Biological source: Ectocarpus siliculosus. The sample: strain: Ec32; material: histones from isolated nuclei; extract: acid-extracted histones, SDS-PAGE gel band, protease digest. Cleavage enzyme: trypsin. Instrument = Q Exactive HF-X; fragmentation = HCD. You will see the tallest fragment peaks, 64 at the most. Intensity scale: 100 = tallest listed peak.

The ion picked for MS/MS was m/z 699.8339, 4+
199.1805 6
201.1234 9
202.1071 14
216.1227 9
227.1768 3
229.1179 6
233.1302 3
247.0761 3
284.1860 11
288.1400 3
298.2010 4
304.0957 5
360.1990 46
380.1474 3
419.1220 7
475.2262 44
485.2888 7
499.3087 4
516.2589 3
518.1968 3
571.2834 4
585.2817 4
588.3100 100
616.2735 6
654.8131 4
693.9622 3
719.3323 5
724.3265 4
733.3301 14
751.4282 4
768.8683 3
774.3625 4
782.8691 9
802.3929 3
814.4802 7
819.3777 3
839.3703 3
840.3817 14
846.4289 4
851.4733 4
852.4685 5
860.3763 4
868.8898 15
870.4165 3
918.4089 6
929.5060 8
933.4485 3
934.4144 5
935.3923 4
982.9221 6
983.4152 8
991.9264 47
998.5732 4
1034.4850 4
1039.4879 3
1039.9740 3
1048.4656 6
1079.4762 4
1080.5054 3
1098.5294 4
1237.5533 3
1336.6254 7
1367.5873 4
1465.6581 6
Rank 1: YDTVHGKYDGTVEVDGMDLILDGQR
Match probability: 0.99
Alternative assignments: none found
Molecular formula: C120H186N32O43S
Monoisotopic mass: 2795.3072 Da
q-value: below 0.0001
Protein match: Glyceraldehyde-3-phosphate dehydrogenase (GAP, D7FSU9)
Protein positions: 90-114
Organism: Ectocarpus siliculosus
Residues the ladder does not order: Y1-T3, V4-H5, G6-D9, G10-T11, G23-R25
Peak assignments: 360.1990: y3 +GQR, 475.2262: y4 +D, 588.3100: y5 +L, 814.4802: y7 +LI, 929.5060: y8 +D, 380.1474: b3 +YDT, 616.2735: b5 +VH, 1079.4762: b9, 1237.5533: b11 +GT, 1336.6254: b12 +V, 1465.6581: b13 +E, 733.3301: b13²⁺, 782.8691: b14²⁺ +V, 840.3817: b15²⁺ +D, 868.8898: b16²⁺ +G, 934.4144: b17²⁺ +M, 991.9264: b18²⁺ +D, 1048.4656: b19²⁺ +L, 571.2834: y5-NH3, 724.3265: b13-H2O²⁺, 774.3625: b14-NH3²⁺, 860.3763: b16-NH3²⁺, 982.9221: b18-H2O²⁺, 983.4152: b18-NH3²⁺, 199.1805: int. LI-CO, 201.1234: int. TV, 227.1768: int. LI, 229.1179: int. VE, 247.0761: int. MD, 304.0957: int. DGM, 419.1220: int. DGMD